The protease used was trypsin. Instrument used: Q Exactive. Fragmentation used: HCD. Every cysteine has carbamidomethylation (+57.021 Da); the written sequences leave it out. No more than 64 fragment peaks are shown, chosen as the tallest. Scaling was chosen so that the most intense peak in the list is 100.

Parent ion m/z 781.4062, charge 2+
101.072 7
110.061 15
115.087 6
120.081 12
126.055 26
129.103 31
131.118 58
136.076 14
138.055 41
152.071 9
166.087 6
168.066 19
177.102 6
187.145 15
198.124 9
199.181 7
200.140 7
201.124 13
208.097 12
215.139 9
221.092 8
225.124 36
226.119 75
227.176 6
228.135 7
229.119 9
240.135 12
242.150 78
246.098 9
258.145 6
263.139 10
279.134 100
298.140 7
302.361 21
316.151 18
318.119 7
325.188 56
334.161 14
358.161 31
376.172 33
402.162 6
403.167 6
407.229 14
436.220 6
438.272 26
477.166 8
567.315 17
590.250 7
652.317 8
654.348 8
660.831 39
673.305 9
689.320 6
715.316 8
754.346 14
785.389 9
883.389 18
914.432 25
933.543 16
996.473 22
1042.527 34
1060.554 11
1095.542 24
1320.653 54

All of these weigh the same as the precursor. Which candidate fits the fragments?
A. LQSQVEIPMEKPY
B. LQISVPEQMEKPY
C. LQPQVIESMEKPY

C
Count the b and y ions that match: 5 for A, 5 for B and 9 for C.

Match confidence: 0.99
Ion assignments: imm Q = 101.072 | imm Y = 136.076 | b2-NH3 = 225.124 | b2 = 242.150 | y2 = 279.134 | internal PQV = 325.188 | y3 = 407.229 | internal PQVI = 438.272 | internal ESME = 477.166 | internal PQVIE = 567.315 | y11-NH3++ = 652.317 | internal PQVIES = 654.348 | y11++ = 660.831 | y6 = 754.346 | y7 = 883.389 | y8 = 996.473 | y9 = 1095.542 | y11 = 1320.653